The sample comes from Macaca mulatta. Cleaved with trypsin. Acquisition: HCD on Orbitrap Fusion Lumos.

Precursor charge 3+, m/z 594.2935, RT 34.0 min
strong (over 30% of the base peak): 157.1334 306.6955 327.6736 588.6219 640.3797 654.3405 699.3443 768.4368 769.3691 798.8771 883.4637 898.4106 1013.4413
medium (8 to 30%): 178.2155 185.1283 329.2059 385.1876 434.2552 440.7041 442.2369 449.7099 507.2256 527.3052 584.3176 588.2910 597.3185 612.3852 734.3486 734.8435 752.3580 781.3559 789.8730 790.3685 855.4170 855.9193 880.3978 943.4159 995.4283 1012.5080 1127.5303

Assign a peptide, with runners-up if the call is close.
ALERGLQDEDGYRMK - firm

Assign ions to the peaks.
157.1334 → a2
185.1283 → b2
327.6736 → y5++
385.1876 → y6++
434.2552 → y3
440.7041 → y7-H2O++
442.2369 → b8++
449.7099 → y7++
507.2256 → y8++
588.2910 → parent-H2O+++
588.6219 → parent-NH3+++
597.3185 → y4
612.3852 → a6
640.3797 → b6
654.3405 → y5
734.3486 → y12++
734.8435 → y12++ isotope
752.3580 → b13++
768.4368 → b7
769.3691 → y6
789.8730 → y13-H2O++
790.3685 → y13-NH3++
798.8771 → y13++
855.4170 → y14++
855.9193 → y14++ isotope
880.3978 → y7-H2O
883.4637 → b8
898.4106 → y7
995.4283 → y8-H2O
1012.5080 → b9
1013.4413 → y8
1127.5303 → b10

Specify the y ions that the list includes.
y3, y4, y5, y6, y7, y8, y12, y13 and y14.

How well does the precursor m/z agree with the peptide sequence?
From the calculated m/z, 594.2931, an error of +0.7 ppm follows.

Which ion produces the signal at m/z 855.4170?
Identity of m/z 855.4170: y14++ - the last 14 residues (LERGLQDEDGYRMK), charge 2+.